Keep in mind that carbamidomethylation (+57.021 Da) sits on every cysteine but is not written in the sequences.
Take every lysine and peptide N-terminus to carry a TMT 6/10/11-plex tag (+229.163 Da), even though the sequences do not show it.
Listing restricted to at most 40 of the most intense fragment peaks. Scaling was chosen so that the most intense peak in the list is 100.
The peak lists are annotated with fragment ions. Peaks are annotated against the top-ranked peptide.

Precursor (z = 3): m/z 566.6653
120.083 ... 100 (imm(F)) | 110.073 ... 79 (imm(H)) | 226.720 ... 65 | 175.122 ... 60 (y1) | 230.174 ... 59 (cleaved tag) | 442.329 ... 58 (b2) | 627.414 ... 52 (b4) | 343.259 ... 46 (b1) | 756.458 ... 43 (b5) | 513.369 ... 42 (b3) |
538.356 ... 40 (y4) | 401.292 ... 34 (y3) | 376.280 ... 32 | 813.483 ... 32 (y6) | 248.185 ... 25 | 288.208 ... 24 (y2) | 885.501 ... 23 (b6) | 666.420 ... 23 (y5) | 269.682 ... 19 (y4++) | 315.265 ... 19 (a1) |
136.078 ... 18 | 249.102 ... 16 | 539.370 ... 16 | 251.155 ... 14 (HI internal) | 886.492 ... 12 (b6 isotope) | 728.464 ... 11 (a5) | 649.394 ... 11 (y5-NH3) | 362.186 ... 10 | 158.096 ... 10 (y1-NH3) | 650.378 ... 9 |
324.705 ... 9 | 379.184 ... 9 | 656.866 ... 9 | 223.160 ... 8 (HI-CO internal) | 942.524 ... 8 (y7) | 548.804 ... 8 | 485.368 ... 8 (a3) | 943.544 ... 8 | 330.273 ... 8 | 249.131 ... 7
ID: LVANEEFQHILR
Reliability: 0.99
Elemental formula: C74[13C]4H125N20[15N]O21
Theoretical neutral mass: 1696.9463 Da
Matched intensity: 77%
Backbone bonds with an ion: 11 of 11
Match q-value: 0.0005
Observed mass: 1696.974 Da
Cleavage: one end was not made by the enzyme
Residues the ladder does not order: none

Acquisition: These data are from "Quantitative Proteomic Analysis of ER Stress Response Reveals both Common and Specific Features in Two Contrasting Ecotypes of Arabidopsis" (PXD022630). Source organism: Arabidopsis thaliana. Conditions of this sample: material: whole seedlings. Protein cleavage by trypsin. The instrument in this experiment was Q Exactive; ions were fragmented by HCD.